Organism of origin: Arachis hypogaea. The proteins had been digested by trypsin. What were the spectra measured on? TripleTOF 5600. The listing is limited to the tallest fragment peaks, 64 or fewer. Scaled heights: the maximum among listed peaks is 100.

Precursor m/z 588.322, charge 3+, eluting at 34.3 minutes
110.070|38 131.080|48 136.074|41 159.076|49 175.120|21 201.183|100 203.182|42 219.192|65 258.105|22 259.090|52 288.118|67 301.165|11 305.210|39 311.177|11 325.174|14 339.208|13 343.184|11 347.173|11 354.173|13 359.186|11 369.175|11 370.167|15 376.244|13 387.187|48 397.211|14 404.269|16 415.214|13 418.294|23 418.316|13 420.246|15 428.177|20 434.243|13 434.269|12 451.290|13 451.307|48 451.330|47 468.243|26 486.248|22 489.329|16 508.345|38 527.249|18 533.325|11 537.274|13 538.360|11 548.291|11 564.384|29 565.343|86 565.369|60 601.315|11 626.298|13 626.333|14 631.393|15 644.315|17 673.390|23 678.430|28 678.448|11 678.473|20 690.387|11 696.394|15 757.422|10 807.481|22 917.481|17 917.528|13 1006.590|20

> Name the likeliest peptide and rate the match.
SAEVVSAIAQELGGK(+304.21)
Estimated probability: 99%

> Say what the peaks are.
* 508.345 = y2 +GK(+304.21)
* 565.369 = y3 +G
* 678.448 = y4 +L
* 807.481 = y5 +E
* 1006.590 = y7 +AQ
* 159.076 = b2 +SA
* 288.118 = b3 +E
* 387.187 = b4 +V
* 486.248 = b5 +V
* 644.315 = b7 +SA
* 757.422 = b8 +I
* 917.528 = y6-H2O
* 369.175 = b4-H2O
* 468.243 = b5-H2O
* 131.080 = a2
* 305.210 = cleaved tag

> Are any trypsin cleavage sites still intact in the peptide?
None present.

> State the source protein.
lactoylglutathione lyase (Ahy_A01g000788, A0A445EL39), residues 227 to 241; the same sequence is also encoded elsewhere (other genes: 1).

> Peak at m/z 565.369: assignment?
The annotation at m/z 565.369 is y3, which stands for the last 3 residues (GGK), charge 1+.